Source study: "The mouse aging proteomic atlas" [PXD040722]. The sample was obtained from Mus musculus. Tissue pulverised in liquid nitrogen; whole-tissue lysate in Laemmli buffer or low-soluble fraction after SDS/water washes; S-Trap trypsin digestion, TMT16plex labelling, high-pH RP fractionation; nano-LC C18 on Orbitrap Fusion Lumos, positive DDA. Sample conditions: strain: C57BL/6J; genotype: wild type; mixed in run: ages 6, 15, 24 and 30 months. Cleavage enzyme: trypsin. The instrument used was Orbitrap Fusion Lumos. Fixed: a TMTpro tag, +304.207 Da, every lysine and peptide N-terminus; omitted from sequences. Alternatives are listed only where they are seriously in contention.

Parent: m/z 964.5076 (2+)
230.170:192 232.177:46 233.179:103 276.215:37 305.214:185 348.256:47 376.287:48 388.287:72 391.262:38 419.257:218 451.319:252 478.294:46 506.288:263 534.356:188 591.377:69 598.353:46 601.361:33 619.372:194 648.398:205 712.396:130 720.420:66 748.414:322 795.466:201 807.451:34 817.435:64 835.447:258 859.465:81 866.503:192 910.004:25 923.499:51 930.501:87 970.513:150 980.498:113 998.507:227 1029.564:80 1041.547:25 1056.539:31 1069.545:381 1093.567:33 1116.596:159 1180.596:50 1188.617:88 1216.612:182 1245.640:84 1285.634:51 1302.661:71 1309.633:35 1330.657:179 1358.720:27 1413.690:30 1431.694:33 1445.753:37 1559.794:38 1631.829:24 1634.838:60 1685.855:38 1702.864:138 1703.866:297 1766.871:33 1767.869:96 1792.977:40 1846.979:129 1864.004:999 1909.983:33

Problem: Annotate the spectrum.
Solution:
mz,ion
305.21,intact tag
391.26,a1
419.26,b1
451.32,y1
478.29,a2
506.29,b2
534.36,y2-64
591.38,a3
598.35,y2
601.36,b3-18
619.37,b3
648.40,y3-64
712.40,y3
720.42,a4
748.41,b4
795.47,y4-64
807.45,a5
817.44,b5-18
835.45,b5
859.47,y4
866.50,y5-64
930.50,y5
970.51,a6
980.50,b6-18
998.51,b6
1029.56,y6-64
1041.55,a7
1069.55,b7
1093.57,y6
1116.60,y7-64
1180.60,y7
1188.62,a8
1216.61,b8
1245.64,y8-64
1302.66,a9
1309.63,y8
1330.66,b9
1358.72,y9-64
1413.69,b10-64
1445.75,y10-64

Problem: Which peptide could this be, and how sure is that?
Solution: NSLESYAFNM(ox)K, 99%

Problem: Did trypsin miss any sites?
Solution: No site was missed.

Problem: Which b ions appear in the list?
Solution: b1, b2, b3, b4, b5, b6, b7, b8 and b9.

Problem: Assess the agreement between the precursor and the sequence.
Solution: A theoretical m/z of 964.5076 puts the error at 0.0 ppm.

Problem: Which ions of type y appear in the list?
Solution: y1, y2, y3, y4, y5, y6, y7 and y8.